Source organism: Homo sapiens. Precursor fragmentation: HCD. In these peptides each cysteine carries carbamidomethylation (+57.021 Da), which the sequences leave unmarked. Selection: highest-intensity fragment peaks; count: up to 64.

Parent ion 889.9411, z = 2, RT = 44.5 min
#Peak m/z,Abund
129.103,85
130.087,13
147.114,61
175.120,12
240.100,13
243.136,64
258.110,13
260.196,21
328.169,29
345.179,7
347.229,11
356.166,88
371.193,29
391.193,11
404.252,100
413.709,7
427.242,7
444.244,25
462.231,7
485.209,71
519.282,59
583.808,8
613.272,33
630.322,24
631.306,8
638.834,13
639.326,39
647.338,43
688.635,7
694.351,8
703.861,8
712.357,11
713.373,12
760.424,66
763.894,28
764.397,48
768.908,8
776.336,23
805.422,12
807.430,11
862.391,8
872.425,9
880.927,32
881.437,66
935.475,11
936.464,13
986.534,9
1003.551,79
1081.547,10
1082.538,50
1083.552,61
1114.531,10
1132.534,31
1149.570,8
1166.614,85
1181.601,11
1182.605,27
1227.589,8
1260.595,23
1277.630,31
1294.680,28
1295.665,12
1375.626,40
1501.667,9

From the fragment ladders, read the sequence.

The neutral mass calculated from the precursor m/z 889.9411 and charge 2+ is 1777.868 Da.

y series, read from the C-terminus, starting from water plus a proton (19.018):
y1 147.114: +128.096 = K
y2 260.196: +113.082 = L/I
y3 347.229: +87.033 = S
y4 404.252: +57.023 = G
y5 519.282: +115.030 = D
y6 647.338: +128.056 = Q
y7 760.424: +113.086 = L/I
y9 1003.551: +243.127 = possibly D + K, or R + S (order not shown)
y10 1166.614: +163.063 = Y
y11 1294.680: +128.066 = Q
What is left from the last y ion to MH+: 484.19 = an unread stretch

From a start of one proton (1.007), the b ions read from the N-terminal end:
b? 356.166: +355.159 = an unread stretch
b? 485.209: +129.043 = E
b? 613.272: +128.063 = Q
b? 776.336: +163.064 = Y
b? 1132.534: +356.198 = an unread stretch
b? 1260.595: +128.061 = Q
b? 1375.626: +115.031 = D

These steps get as far as (355.159 Da)EQY(243.127 Da)LQDGSLK, leaving the gaps open. Read L as L or I.

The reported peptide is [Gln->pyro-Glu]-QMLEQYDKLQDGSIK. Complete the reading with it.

The gap of 355.159 is [Gln->pyro-Glu]-QML, calculated 355.157.
The gap of 243.127 is DK, calculated 243.122.
Total: 1777.856 Da calculated, 1777.868 Da from the precursor.

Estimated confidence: 0.99
Marked peaks:
129.103 y1-H2O
130.087 y1-NH3
147.114 y1
240.100 int(EQ-H2O)
243.136 int(LE)
258.110 int(EQ)
260.196 y2
328.169 a3
347.229 y3
356.166 b3
371.193 int(LEQ)
404.252 y4
485.209 b4
519.282 y5
583.808 y10++
613.272 b5
630.322 y6-NH3
638.834 y11-H2O++
639.326 y11-NH3++
647.338 y6
703.861 y12-NH3++
712.357 y12++
760.424 y7
768.908 y13++
776.336 b6
880.927 precursor-H2O++
881.437 precursor-NH3++
986.534 y9-NH3
1003.551 y9
1114.531 b9-H2O
1132.534 b9
1149.570 y10-NH3
1166.614 y10
1260.595 b10
1277.630 y11-NH3
1294.680 y11
1375.626 b11
1501.667 b13-H2O